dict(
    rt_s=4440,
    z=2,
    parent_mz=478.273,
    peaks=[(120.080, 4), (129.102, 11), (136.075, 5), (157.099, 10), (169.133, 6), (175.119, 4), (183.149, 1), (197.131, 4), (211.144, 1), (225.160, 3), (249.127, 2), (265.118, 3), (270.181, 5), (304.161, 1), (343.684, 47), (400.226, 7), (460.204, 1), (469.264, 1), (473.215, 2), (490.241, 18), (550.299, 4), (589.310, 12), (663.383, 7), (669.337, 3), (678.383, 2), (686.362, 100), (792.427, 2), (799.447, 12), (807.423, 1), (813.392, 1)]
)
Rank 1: GVLPVWER
Posterior probability: 99%
Modifications: none | Formula: C45H70N12O11 | Monoisotopic mass: 954.5287 Da | Share of listed intensity explained: 88% | Source protein: Uncharacterized protein (POCTA_138.1.T1570046, A0A8S1YEY9) | Protein positions: 52-59 | Stretches of unproven order: G1-V2
What each peak is:
129.102	a2
157.099	b2
169.133	int. PV-CO
175.119	y1
183.149	int. LP-CO
197.131	int. PV
211.144	int. LP
270.181	b3
304.161	y2
343.684	y5²⁺
400.226	y6²⁺
469.264	precursor-H2O²⁺
473.215	y3-NH3
490.241	y3
589.310	y4
669.337	y5-NH3
686.362	y5
799.447	y6

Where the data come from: Sample organism: Paramecium triaurelia. Recorded for this sample: strain: 51; material: whole cells; time: about 1.5 h before onset of autogamy; extract: anti-FLAG immunoprecipitation. Peptides were generated by digestion with trypsin. Tandem mass spectra were obtained on LTQ Orbitrap Elite.